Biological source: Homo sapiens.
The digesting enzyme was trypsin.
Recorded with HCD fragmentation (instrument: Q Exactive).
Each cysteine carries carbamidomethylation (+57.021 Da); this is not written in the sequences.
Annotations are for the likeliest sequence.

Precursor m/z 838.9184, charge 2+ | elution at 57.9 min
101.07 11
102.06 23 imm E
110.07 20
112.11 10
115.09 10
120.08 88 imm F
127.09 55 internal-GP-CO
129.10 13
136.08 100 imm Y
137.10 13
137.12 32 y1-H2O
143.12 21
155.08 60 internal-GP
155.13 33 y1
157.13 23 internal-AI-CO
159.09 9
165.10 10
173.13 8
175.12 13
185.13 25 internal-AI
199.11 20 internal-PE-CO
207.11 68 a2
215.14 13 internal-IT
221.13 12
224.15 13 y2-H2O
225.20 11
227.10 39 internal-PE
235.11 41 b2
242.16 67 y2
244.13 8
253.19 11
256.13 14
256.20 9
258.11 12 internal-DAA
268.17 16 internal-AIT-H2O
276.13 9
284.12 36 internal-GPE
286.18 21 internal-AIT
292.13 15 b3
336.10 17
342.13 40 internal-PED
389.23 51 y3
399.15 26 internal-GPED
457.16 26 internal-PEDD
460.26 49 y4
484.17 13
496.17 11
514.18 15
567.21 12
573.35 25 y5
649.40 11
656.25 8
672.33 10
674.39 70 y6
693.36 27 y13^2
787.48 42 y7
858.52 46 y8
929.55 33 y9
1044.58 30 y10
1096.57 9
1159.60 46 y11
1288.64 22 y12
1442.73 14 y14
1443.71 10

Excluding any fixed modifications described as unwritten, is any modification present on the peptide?
Yes, as follows: a heavy SILAC label on K16.

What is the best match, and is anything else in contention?
YAGPEDDAAITLAFSK(+8) 0.99

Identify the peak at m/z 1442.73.
The ion y14 gives the peak at m/z 1442.73; it corresponds to the last 14 residues (GPEDDAAITLAFSK), charge 1+.